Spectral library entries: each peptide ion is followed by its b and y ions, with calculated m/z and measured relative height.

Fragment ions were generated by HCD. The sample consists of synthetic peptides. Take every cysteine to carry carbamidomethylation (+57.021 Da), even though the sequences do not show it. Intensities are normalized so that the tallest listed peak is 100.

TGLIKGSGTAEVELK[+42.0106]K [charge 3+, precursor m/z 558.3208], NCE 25
(559.345 | 100) <y4>
(658.413 | 95) <y5>
(552.301 | 86) <y10++>
(787.456 | 56) <y6>
(1015.542 | 54) <b11>
(508.275 | 49) <b11++>
(557.809 | 43) <b12++>
(430.302 | 38) <y3>
(886.499 | 38) <b10>
(701.401 | 35) <y13++>
(329.710 | 31) <y5++>
(815.462 | 30) <b9>
(757.943 | 24) <y14++>
(272.160 | 23) <b3>
(317.218 | 19) <y2>
(429.750 | 19) <y7++>
(786.454 | 19) <y15++>
(858.493 | 19) <y7>
(147.113 | 15) <y1>
(644.859 | 15) <y12++>
(159.076 | 12) <b2>
(443.753 | 11) <b10++>
(1016.562 | 11) <y9>
(394.232 | 10) <y6++>
(714.414 | 9) <b8>
(408.235 | 7) <b9++>
(622.330 | 6) <b13++>
(657.393 | 6) <b7>
(1114.610 | 3) <b12>
(1160.616 | 3) <y11>
(513.340 | 2) <b5>
(763.925 | 2) <b15++>
(480.274 | 1) <y8++>
(1243.653 | 1) <b13>

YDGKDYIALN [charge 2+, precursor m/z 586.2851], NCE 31
(133.061 | 100) <y1>
(926.425 | 46) <b8>
(246.145 | 36) <y2>
(855.388 | 20) <b7>
(279.098 | 14) <b2>
(742.304 | 12) <b6>
(579.241 | 10) <b5>
(1039.510 | 10) <b9>
(464.214 | 7) <b4>
(317.182 | 5) <y3>
(893.473 | 5) <y8>
(428.198 | 4) <b7++>
(463.716 | 4) <b8++>
(1008.500 | 3) <y9>
(336.119 | 1) <b3>

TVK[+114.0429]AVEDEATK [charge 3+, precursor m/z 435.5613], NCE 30
(692.310 | 100) <y6>
(563.267 | 77) <y5>
(147.113 | 54) <y1>
(201.123 | 50) <b2>
(791.378 | 45) <y7>
(248.160 | 44) <y2>
(319.198 | 38) <y3>
(552.780 | 35) <y9++>
(448.240 | 32) <y4>
(862.415 | 31) <y8>
(514.298 | 20) <b4>
(602.314 | 15) <y10++>
(443.261 | 13) <b3>
(613.367 | 10) <b5>
(222.134 | 8) <b3++>
(257.653 | 4) <b4++>

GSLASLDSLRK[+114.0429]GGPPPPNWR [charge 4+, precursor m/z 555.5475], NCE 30
(845.942 | 100) <y14++>
(669.347 | 86) <y5>
(766.399 | 76) <y6>
(572.294 | 72) <y4>
(788.429 | 55) <y13++>
(432.230 | 53) <y7++>
(654.682 | 33) <y17+++>
(902.484 | 28) <y15++>
(631.003 | 27) <y16+++>
(688.371 | 24) <y11++>
(863.452 | 22) <y7>
(946.000 | 20) <y16++>
(744.913 | 19) <y12++>
(383.703 | 18) <y6++>
(258.145 | 13) <b3>
(610.320 | 13) <y10++>
(145.061 | 12) <b2>
(329.182 | 12) <b4>
(601.992 | 12) <y15+++>
(175.119 | 10) <y1>
(335.177 | 9) <y5++>
(920.474 | 9) <y8>
(981.519 | 9) <y17++>
(549.965 | 6) <b16+++>
(564.297 | 6) <y14+++>

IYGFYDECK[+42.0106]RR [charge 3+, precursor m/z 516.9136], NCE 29
(636.793 | 100) <y9++>
(718.325 | 62) <y10++>
(395.703 | 9) <y5++>
(534.748 | 5) <y7++>
(608.282 | 4) <y8++>
(277.155 | 3) <b2>
(175.119 | 1) <y1>
(331.182 | 1) <y4++>